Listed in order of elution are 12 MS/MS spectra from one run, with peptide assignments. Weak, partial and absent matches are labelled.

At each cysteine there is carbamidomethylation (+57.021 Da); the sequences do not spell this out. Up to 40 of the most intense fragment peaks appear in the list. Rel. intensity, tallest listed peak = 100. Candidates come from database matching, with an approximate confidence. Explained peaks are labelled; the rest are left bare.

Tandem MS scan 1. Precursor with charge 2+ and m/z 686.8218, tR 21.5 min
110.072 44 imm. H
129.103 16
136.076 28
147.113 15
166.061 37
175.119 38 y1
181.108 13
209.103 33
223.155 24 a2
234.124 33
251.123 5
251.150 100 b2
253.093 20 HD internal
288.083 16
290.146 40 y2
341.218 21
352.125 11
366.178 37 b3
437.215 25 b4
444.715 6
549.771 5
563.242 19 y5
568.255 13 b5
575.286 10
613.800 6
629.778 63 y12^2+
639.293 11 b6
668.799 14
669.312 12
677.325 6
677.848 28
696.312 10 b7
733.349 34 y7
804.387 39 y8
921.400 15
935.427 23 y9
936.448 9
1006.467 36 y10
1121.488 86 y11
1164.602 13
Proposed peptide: LHDAMAGLGTDDR selected as M+1
Match probability: 99%
Matched intensity: 65%
Bond coverage: 10 of 12
Order not shown by the fragments: G9-D11

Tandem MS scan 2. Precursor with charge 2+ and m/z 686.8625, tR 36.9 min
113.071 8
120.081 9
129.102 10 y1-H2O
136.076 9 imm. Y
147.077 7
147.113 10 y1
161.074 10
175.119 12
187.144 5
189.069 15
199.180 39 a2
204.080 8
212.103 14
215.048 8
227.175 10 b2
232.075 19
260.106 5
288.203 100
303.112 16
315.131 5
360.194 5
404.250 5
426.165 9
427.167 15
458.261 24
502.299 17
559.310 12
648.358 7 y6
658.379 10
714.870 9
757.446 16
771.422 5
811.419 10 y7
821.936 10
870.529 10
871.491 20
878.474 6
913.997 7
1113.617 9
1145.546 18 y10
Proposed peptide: LIGNYYSSVVEK selected as M+1
Match probability: 80%

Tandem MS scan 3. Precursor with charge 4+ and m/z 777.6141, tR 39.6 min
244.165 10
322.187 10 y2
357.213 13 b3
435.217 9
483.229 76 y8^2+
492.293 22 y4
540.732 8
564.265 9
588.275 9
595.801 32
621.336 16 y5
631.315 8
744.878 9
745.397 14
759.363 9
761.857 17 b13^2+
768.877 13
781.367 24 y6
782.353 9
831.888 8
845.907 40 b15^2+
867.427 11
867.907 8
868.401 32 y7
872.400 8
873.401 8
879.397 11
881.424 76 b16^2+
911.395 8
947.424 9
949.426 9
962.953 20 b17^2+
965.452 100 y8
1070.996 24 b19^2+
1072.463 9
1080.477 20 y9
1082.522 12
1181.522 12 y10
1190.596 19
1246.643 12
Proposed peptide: LKDITVCHMHTEGPAAYTDPSCEGIFR selected as M+2
Match probability: 99%
Matched intensity: 65%
Bond coverage: 12 of 26
Order not shown by the fragments: L1-D3, I4-G13, P14-A15, G24-I25, F26-R27

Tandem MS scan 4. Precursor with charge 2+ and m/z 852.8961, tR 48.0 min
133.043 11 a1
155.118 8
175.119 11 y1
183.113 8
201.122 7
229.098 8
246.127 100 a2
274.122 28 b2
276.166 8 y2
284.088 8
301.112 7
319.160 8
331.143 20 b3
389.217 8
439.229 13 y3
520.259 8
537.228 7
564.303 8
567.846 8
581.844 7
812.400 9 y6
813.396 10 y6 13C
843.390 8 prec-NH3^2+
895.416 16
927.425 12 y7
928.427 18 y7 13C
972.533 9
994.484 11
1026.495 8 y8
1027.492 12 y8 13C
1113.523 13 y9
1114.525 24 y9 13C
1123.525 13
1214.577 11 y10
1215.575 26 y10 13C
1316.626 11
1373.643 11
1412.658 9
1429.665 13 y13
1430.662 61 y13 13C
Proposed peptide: CLGGTTSVDEMLYTR selected as M+2
Match probability: 99%
Matched intensity: 70%
Bond coverage: 10 of 14
Order not shown by the fragments: C1-L2, G4-T5, E10-L12

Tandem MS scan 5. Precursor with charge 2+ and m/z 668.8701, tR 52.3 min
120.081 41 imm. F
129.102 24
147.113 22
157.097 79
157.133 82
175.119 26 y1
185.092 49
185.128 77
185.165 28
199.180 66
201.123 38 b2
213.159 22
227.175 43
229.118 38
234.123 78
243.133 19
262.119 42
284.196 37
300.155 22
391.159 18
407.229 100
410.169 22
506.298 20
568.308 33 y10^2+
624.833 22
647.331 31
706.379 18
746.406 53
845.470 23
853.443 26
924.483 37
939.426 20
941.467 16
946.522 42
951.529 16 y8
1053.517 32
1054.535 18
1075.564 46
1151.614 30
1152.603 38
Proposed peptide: LSPSTTLNSFLR selected as M+1
Match probability: 55%

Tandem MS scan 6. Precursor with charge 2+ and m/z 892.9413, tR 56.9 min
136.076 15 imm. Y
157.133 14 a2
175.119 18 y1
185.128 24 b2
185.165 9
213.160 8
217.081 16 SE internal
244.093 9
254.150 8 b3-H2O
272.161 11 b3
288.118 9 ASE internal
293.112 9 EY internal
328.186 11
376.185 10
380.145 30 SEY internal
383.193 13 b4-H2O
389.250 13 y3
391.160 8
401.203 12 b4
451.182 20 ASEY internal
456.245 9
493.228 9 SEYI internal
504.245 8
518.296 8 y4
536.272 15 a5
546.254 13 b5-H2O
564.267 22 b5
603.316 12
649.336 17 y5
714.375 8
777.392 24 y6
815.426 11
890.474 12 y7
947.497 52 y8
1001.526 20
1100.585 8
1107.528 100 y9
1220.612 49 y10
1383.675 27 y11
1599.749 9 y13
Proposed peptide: IASEYICGLQMETLR selected as M+1
Match probability: 99%
Matched intensity: 81%
Bond coverage: 12 of 14
Order not shown by the fragments: I1-A2, T13-L14

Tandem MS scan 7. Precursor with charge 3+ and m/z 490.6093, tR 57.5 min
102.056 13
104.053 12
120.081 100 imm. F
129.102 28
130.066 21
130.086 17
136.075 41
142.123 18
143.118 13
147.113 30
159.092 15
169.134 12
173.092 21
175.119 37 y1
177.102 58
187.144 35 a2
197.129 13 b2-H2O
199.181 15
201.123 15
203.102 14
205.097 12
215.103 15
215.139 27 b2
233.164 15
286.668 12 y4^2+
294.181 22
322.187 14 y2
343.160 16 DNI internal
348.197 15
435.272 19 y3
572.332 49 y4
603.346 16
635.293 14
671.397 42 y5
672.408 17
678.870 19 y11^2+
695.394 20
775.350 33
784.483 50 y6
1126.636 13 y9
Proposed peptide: ITQ[Deamidated]DNILVHIFR
Match probability: 75%
Could also be: ITQDN[Deamidated]ILVHIFR (confidence 20%)
The site of the modification is ambiguous.

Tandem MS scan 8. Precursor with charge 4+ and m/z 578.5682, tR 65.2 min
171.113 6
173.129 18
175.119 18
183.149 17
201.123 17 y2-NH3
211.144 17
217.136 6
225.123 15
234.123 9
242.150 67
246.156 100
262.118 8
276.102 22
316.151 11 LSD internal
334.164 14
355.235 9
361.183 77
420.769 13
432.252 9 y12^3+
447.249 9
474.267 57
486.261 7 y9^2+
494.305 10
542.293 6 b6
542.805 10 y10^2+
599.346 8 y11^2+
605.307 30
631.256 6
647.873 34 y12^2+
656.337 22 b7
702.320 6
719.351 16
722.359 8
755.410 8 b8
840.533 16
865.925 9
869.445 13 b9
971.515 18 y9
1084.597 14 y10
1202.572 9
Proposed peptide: KEGGLGNVNFPLLSDLTHSIAK selected as M+1
Match probability: 90%
Matched intensity: 23%
Bond coverage: 8 of 21
Order not shown by the fragments: K1-G6, S14-K22

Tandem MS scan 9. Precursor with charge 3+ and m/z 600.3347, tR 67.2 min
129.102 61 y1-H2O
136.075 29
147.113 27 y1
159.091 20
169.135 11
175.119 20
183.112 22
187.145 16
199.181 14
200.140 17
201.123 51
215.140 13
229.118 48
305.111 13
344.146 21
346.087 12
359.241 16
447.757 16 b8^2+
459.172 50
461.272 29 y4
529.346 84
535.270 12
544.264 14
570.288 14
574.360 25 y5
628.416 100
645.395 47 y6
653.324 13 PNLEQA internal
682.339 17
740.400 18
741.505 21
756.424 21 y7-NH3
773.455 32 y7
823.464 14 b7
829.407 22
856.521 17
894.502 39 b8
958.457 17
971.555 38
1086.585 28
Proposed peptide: KLPNLEQAMQALSNLK selected as M+1
Match probability: 90%
Matched intensity: 29%
Bond coverage: 7 of 15
Order not shown by the fragments: K1-Q7, S13-L15

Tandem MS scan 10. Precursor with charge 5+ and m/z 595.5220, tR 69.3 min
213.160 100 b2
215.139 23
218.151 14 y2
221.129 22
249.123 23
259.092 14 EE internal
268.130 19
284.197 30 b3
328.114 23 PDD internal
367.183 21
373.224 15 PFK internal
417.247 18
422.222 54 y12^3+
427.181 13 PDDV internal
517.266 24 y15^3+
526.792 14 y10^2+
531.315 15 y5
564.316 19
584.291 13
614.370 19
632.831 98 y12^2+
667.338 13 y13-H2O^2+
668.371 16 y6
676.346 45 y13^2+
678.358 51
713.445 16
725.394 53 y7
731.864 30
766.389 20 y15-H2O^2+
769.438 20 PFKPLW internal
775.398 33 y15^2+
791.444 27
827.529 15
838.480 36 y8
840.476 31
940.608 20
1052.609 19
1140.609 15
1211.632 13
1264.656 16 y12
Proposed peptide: VLAPFKPLWIEEPTSPDDVLGHAEIAK selected as M+1
Match probability: 90%
Matched intensity: 62%
Bond coverage: 11 of 26
Order not shown by the fragments: V1-L2, P4-E12, P13-T14, P16-D17, D18-V19, A23-I25, A26-K27

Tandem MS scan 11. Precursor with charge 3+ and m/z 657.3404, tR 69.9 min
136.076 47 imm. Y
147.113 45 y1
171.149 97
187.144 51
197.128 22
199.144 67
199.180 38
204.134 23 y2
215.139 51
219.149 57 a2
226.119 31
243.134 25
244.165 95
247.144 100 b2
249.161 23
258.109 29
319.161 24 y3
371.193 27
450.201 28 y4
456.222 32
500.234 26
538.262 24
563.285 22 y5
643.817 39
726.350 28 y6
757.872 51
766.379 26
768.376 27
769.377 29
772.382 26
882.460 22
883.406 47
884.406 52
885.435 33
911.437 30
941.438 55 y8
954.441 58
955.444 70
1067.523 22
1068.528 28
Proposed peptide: VFIPQTQTISQYLMDGK selected as M+1
Match probability: 95%
Matched intensity: 26%
Bond coverage: 8 of 16
Order not shown by the fragments: V1-F2, I3-I9, S10-Q11

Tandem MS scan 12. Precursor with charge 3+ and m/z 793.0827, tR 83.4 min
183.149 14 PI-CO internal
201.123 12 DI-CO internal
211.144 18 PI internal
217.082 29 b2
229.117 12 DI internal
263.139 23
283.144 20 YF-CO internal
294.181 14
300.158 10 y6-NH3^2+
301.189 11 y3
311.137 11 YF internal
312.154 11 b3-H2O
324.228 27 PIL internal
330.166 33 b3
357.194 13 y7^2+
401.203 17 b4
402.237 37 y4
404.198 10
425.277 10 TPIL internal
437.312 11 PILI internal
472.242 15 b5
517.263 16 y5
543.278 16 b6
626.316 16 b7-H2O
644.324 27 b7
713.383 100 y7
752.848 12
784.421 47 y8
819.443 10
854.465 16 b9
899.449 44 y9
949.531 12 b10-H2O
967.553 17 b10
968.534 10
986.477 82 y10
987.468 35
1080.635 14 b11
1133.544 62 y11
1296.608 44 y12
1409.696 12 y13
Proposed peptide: TDIAAATPILIYFSDAPVDTGPK selected as M+1
Match probability: 99%
Matched intensity: 88%
Bond coverage: 17 of 22
Order not shown by the fragments: T1-D2, P8-I9, P17-V18, G21-K23

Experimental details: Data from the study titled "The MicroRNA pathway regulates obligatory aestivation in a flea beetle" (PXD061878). The sample was prepared from Psylliodes chrysocephalus. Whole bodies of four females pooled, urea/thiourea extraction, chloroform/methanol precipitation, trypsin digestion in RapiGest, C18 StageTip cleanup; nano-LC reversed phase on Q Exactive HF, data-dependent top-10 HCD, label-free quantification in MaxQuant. Sample details: material: whole body, adult females (pool of 4). The protease here was trypsin. The spectra were recorded with HCD fragmentation.